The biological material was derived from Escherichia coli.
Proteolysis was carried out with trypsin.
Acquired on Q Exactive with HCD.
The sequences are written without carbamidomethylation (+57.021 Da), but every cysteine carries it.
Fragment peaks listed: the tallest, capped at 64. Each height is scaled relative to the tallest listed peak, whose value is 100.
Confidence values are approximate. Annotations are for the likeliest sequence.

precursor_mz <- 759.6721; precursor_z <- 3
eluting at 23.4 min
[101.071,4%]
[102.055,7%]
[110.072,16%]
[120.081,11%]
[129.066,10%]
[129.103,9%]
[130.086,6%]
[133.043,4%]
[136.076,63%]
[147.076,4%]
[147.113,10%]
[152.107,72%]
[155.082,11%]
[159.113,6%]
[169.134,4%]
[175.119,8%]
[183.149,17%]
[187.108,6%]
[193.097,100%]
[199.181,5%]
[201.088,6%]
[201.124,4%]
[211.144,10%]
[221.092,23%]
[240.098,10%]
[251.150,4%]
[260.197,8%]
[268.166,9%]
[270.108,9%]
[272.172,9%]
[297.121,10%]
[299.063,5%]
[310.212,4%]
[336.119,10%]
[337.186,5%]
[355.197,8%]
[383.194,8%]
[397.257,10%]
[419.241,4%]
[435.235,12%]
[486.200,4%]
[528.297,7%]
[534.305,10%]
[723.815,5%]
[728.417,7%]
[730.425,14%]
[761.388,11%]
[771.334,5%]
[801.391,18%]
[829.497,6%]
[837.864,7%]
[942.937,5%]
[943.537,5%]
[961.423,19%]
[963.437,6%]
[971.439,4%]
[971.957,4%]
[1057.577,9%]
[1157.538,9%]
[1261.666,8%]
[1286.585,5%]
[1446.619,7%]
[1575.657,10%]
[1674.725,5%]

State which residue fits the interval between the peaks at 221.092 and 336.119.
Peak-to-peak difference 115.027; matches aspartate (D), residue mass 115.027.

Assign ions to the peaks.
imm(E) = 102.055; imm(H) = 110.072; y1-H2O = 129.103; y1-NH3 = 130.086; imm(C(cam)) = 133.043; imm(Y) = 136.076; y1 = 147.113; int(GP) = 155.082; int(PI-CO) = 183.149; a2 = 193.097; int(PI) = 211.144; b2 = 221.092; int(HL) = 251.150; y2 = 260.197; int(GPI) = 268.166; int(DGP) = 270.108; int(PIV) = 310.212; b3 = 336.119; int(DGPI) = 383.194; y3 = 397.257; int(CEK[+68.0262]) = 486.200; y4 = 528.297; y11(2+) = 723.815; y7 = 801.391; y13(2+) = 837.864; y15(2+) = 942.937; y8 = 961.423; y16(2+) = 971.439; y9 = 1157.538; y10 = 1286.585; y11 = 1446.619; y12 = 1575.657; y13 = 1674.725

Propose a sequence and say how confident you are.
#1 GYDGPIVECEK[+68.0262]CGSEMHLK (99%)

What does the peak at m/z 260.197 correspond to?
The ion y2 accounts for m/z 260.197: the last 2 residues (LK), charge 1+.